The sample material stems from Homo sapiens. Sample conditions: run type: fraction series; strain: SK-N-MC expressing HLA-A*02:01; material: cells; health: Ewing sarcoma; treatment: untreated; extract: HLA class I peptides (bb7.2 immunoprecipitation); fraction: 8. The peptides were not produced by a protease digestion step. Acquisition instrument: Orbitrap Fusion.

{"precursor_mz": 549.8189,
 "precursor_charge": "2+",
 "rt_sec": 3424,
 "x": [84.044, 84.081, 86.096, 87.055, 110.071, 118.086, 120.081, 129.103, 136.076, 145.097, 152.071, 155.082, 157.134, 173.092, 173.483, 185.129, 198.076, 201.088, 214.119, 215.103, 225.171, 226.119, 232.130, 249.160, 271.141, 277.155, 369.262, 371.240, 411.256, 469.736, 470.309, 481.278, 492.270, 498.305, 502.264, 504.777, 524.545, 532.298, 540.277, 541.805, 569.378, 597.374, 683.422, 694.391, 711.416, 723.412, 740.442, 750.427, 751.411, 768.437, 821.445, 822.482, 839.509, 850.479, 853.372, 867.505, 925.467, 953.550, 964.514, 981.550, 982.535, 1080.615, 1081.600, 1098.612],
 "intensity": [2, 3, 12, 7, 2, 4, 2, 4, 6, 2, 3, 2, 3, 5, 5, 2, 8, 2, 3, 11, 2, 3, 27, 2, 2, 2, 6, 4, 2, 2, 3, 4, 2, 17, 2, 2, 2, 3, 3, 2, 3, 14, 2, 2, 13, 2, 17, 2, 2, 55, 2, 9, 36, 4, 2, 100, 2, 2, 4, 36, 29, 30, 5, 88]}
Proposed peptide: RLVEVNGVNV
ID confidence: 99%
Formula: C47H83N15O15
Theoretical neutral mass: 1097.6193 Da
Precursor mass error: +3.6 ppm
Share of listed intensity explained: 61%
Bond coverage: 7 of 9
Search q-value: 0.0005
From protein: Na(+)/H(+) exchange regulatory cofactor NHE-RF2 (NHERF2, Q15599)
Residues: 55-64
Organism: Homo sapiens
Residues the ladder does not order: R1-V3
Fragment ions: b8 at 867.505 | b7 at 768.437 | a8 at 839.509 | b9 at 981.550 | y2 at 232.130 | a7 at 740.442 | b4 at 498.305 | b5 at 597.374 | b6 at 711.416 | L/I immonium at 86.096 | y2-NH3 at 215.103 | N immonium at 87.055 | b3 at 369.262 | y1 at 118.086 | b4-NH3 at 481.278 | b8-NH3 at 850.479 | y2-H2O at 214.119 | a4 at 470.309 | a5 at 569.378 | b7-H2O at 750.427 | E-H2O immonium at 84.044 | y5 at 502.264 | a6 at 683.422 | a9 at 953.550 | b7-NH3 at 751.411 | b6-NH3 at 694.391 | internal VNG at 271.141